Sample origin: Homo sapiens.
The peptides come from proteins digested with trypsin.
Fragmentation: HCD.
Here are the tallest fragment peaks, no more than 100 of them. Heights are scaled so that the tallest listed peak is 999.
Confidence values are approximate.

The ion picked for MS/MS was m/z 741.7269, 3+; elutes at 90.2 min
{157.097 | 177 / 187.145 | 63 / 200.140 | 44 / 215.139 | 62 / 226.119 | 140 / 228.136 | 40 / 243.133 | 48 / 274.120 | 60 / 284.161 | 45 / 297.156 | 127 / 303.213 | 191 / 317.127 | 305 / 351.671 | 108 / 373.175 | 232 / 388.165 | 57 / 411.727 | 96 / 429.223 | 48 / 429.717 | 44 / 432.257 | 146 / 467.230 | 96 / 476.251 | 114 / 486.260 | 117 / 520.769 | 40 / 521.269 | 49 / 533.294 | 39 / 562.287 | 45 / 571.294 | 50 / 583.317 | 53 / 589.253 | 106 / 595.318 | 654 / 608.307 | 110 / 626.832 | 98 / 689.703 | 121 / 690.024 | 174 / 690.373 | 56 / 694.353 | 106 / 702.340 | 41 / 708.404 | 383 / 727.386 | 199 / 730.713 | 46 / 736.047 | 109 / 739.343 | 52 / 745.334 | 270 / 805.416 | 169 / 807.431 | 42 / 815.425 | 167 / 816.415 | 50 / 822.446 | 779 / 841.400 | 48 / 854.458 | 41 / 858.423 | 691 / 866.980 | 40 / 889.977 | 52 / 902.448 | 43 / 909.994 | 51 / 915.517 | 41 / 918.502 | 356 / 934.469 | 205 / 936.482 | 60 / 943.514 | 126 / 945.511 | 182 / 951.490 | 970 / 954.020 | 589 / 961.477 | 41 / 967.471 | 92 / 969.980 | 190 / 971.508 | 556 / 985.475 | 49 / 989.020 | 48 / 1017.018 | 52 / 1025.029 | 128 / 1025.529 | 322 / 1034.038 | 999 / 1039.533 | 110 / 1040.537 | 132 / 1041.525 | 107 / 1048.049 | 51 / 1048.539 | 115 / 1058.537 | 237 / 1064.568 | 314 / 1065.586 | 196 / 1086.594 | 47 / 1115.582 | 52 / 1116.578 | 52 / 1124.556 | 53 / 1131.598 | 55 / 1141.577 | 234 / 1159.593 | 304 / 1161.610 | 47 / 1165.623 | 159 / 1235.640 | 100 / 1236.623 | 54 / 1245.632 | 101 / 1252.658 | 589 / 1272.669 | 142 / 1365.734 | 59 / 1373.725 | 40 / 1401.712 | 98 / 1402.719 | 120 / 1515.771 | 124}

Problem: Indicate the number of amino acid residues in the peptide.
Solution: The peptide has 18 residues.

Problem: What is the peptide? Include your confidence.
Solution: [+43.0058]-IC[+57.0215]ASNRLISTLENLYERK
Estimated confidence: almost certain

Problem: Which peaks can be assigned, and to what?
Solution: 303.213 [y2]; 432.257 [y3]; 595.318 [y4]; 708.404 [y5]; 822.446 [y6]; 411.727 [y6²⁺]; 951.490 [y7]; 476.251 [y7²⁺]; 1064.568 [y8]; 1165.623 [y9]; 583.317 [y9²⁺]; 1252.658 [y10]; 626.832 [y10²⁺]; 1365.734 [y11]; 918.502 [y15²⁺]; 954.020 [y16²⁺]; 1034.038 [y17²⁺]; 157.097 [b1]; 317.127 [b2]; 388.165 [b3]; 745.334 [b6]; 373.175 [b6²⁺]; 858.423 [b7]; 429.717 [b7²⁺]; 971.508 [b8]; 486.260 [b8²⁺]; 1058.537 [b9]; 1159.593 [b10]; 1272.669 [b11]; 1401.712 [b12]; 1515.771 [b13]; 805.416 [y6-NH3]; 934.469 [y7-NH3]; 1235.640 [y10-NH3]; 909.994 [y15-NH3²⁺]; 945.511 [y16-NH3²⁺]; 1025.029 [y17-H2O²⁺]; 1025.529 [y17-NH3²⁺]; 841.400 [b7-NH3]; 1040.537 [b9-H2O]; 1041.525 [b9-NH3]; 520.769 [b9-H2O²⁺]; 521.269 [b9-NH3²⁺]; 1141.577 [b10-H2O]; 571.294 [b10-H2O²⁺]; 943.514 [a8]; 1131.598 [a10]; 1373.725 [a12]; 736.047 [p-NH3³⁺]; 187.145 [TL-CO internal]; 200.140 [NL-CO internal]; 215.139 [TL internal]; 228.136 [NL internal]; 243.133 [LE internal]; 429.223 [ASNR internal]; 1402.719 [b12 13C]

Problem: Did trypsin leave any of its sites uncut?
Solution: The chain stayed uncut after R6 and R17, which makes 2.